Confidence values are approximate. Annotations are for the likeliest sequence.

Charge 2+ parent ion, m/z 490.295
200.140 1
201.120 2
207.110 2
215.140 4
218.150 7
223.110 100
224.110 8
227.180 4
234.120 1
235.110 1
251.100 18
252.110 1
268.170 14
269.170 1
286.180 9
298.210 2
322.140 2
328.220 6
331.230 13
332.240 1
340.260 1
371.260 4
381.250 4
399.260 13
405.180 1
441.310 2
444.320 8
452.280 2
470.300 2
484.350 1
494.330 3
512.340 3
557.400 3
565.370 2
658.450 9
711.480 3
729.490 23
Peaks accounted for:
200.140: y2-H2O
201.120: y2-NH3
215.140: internal-TI
218.150: y2
223.110: a2
235.110: internal-YA
251.100: b2
298.210: internal-ILA
322.140: b3
331.230: y3
340.260: internal-IIL
399.260: internal-ATII
405.180: b4-H2O
441.310: internal-TIIL
444.320: y4
557.400: y5
658.450: y6
711.480: y7-H2O
729.490: y7
Peptide candidates:
1. SYATIILAK	99%
Mods: none | Chemical formula: C46H78N10O13 | Theoretical neutral mass: 978.5750 Da | Cleavages seen: 6 of 8 | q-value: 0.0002 | Source protein: Microsomal glutathione S-transferase 1 (Mgst1, P08011) | Residues: 18-26 | Neutral mass: 978.575 Da | Specificity: one end was not made by the enzyme

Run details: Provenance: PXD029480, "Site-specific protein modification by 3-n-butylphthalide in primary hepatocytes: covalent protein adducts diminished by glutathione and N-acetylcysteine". The sample derives from Rattus norvegicus. Peptides were produced with trypsin as the protease. Tandem mass spectra were obtained on Q Exactive HF-X.